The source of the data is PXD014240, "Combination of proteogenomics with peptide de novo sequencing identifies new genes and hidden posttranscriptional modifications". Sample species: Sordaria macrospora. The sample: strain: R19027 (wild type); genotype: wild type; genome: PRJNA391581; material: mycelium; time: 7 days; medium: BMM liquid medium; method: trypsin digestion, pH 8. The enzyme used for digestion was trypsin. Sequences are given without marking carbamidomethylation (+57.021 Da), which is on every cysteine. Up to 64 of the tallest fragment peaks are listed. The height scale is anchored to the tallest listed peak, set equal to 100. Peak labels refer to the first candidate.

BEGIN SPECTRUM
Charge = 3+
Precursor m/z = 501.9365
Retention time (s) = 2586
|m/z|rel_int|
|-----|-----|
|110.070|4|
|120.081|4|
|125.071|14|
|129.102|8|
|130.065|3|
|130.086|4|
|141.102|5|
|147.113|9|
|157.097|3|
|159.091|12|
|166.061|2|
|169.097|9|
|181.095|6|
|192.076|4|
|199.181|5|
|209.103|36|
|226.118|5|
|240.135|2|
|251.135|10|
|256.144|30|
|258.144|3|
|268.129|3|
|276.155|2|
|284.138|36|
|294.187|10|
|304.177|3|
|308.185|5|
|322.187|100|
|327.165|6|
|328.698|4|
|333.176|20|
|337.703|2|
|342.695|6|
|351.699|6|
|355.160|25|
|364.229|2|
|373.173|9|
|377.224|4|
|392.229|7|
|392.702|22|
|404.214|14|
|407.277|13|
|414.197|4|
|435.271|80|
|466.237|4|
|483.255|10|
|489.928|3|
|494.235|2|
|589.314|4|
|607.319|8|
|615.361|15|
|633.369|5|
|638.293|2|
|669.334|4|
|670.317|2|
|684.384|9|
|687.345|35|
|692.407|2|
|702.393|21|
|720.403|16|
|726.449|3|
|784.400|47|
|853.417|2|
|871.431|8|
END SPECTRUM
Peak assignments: 147.113 = y1, 276.155 = y2, 333.176 = y3, 404.214 = y4, 251.135 = y5 2+, 687.345 = y6, 784.400 = y7, 392.702 = y7 2+, 871.431 = y8, 209.103 = b2, 322.187 = b3, 435.271 = b4, 633.369 = b6, 720.403 = b7, 129.102 = y1-H2O, 130.086 = y1-NH3, 258.144 = y2-H2O, 483.255 = y5-H2O, 669.334 = y6-H2O, 670.317 = y6-NH3, 853.417 = y8-H2O, 304.177 = b3-H2O, 615.361 = b6-H2O, 308.185 = b6-H2O 2+, 702.393 = b7-H2O, 351.699 = b7-H2O 2+, 407.277 = a4, 692.407 = a7, 141.102 = internal PA-CO, 169.097 = internal PA, 226.118 = internal PAG, 256.144 = internal PW-CO, 284.138 = internal PW, 355.160 = internal PAGE, 638.293 = internal PWPAGE, 110.070 = imm. H, 159.091 = imm. W
Peptide candidates: {"AHLIPTSPWPAGEK": 0.99}
Mods: none
Calculated monoisotopic mass: 1502.7882 Da
Species: Sordaria macrospora
Observed mass: 1502.788 Da
Order not shown by the fragments: A1-H2, P5-T6